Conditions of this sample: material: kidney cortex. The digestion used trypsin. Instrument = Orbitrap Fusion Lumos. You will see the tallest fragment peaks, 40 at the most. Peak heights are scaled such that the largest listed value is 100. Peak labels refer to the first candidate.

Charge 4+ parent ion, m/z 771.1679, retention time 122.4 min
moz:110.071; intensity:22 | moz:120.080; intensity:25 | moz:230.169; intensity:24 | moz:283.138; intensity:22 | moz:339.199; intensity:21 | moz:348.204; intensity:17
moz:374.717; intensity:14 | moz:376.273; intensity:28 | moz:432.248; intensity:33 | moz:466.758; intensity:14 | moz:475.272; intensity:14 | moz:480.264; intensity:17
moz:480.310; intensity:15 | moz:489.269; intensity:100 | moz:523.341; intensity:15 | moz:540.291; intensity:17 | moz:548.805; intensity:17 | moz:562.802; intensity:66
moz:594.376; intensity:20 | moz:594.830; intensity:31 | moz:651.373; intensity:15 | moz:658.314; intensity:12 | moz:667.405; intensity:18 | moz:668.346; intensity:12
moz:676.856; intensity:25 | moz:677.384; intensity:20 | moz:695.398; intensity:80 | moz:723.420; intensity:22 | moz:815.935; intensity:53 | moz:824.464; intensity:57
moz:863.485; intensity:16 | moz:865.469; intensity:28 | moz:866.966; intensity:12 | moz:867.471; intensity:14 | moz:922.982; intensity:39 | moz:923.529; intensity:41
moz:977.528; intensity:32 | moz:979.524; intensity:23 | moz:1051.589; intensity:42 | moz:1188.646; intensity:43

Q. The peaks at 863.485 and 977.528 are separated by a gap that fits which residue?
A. That is a gap of 114.043, so it matches asparagine (N) (residue mass 114.043).

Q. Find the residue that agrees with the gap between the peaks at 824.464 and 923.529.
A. Gap 99.065: valine (V), residue mass 99.068.

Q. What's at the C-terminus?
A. Lysine (K)

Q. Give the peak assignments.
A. 376.273 (y1 +K[+229.1629]), 523.341 (y2 +F), 594.376 (y3 +A), 723.420 (y4 +E), 824.464 (y5 +T), 923.529 (y6 +V), 1051.589 (y7 +Q), 1188.646 (y8 +H), 594.830 (y8++), 815.935 (y14++), 865.469 (y15++ +V), 922.982 (y16++ +D), 979.524 (y17++ +L), 480.310 (b2 +[+229.1629]-LH), 695.398 (b5 +GGT), 348.204 (b5++), 863.485 (b7 +PA), 432.248 (b7++), 977.528 (b8 +N), 489.269 (b8++), 562.802 (b9++ +F), 676.856 (b11++ +LD), 677.384 (b5-H2O), 339.199 (b5-H2O++), 480.264 (b8-H2O++), 668.346 (b11-NH3++), 667.405 (a5), 283.138 (PAN internal), 658.314 (PANFLD internal), 110.071 (imm(H)), 120.080 (imm(F)), 230.169 (intact tag)

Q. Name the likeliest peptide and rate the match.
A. [+229.1629]-LHGGTPANFLDVGGGATVHQVTEAFK[+229.1629] (99%)

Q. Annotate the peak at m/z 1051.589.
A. The peak at m/z 1051.589 is assigned to y7, which represents the last 7 residues (QVTEAFK), charge 1+.

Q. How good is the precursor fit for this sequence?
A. m/z calculated: 771.1685. Resulting error: -0.8 ppm.

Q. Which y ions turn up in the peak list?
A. y1, y2, y3, y4, y5, y6, y7, y8, y14, y15, y16 and y17.

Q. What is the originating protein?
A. Succinate--CoA ligase [ADP-forming] subunit beta, mitochondrial (SUCLA2, A0ABI7ZC75), residues 341 to 366.